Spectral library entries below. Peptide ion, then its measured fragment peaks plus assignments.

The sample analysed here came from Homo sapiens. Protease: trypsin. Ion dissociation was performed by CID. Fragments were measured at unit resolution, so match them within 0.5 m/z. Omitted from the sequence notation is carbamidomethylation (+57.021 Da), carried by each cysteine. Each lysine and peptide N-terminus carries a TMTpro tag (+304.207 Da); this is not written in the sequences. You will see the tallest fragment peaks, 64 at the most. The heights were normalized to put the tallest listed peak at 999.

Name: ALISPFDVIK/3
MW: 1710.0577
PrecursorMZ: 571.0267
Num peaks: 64
335.19 59
360.07 127
361.12 58
380.29 40
388.25 36
409.26 31
415.35 54
424.25 66
424.73 29
433.26 29
446.97 35
448.13 30
450.29 36
451.37 999 y1+
452.32 242 y1+ 13C
453.32 58
454.01 37
465.27 36
476.39 30
489.78 168
490.31 143
490.80 49
491.33 35
508.34 71
510.30 41
512.28 35
516.21 29
524.76 75
525.27 396 b7++
525.81 193
526.32 91
528.32 31
531.37 47
532.32 51
536.24 31
546.26 36
550.40 433
551.32 85
551.74 36
553.35 142
554.19 194
555.19 48
561.15 29
562.26 41
562.85 200
564.43 317 y2+
565.40 162
581.80 252
582.34 127
582.85 52
602.44 170 b3+
602.92 34
603.37 97
630.85 138
631.35 864 b9++
631.84 486
632.35 148
663.47 88 y3+
664.43 35 y3+ 13C
689.48 156 b4+
690.47 154
691.51 33
1049.66 40
1050.62 28
Confidence in the match: 0.98

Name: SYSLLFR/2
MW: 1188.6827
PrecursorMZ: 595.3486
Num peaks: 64
175.11 50 y1+
190.00 82
230.11 34
233.14 33
305.19 170 y2-NH3+
322.11 39 y2+
323.16 34
357.07 41
392.28 96 b1+
400.16 43
404.17 39
418.22 89 y3-NH3+
429.13 34
451.37 98
476.22 80
477.26 40
503.11 37
531.23 35
555.24 44 b2+
570.76 47
574.49 45
574.90 36
577.24 338
577.74 37
578.18 40
580.25 55
586.42 485 precursor-H2O++
624.39 53 b3-H2O+
635.40 35 y5+
642.36 142 b3+
660.39 39
737.43 58 b4-H2O+
755.44 435 b4+
756.28 95 b4+ 13C
798.47 115 y6+
799.47 36 y6+ 13C
814.38 36
868.52 604 b5+
869.26 56
869.62 68
885.43 57
957.57 50
960.57 175
987.50 36
1015.56 233 b6+
1016.56 93 b6+ 13C
1017.56 71
1028.56 363
1028.99 39
1029.56 685
1030.61 414
1031.49 242
1032.57 518
1033.50 725
1033.88 78
1034.58 999
1035.56 846
1036.05 83
1036.56 195
1059.49 40
1060.67 49
1061.59 92
1062.54 39
1063.58 67
Confidence in the match: 0.98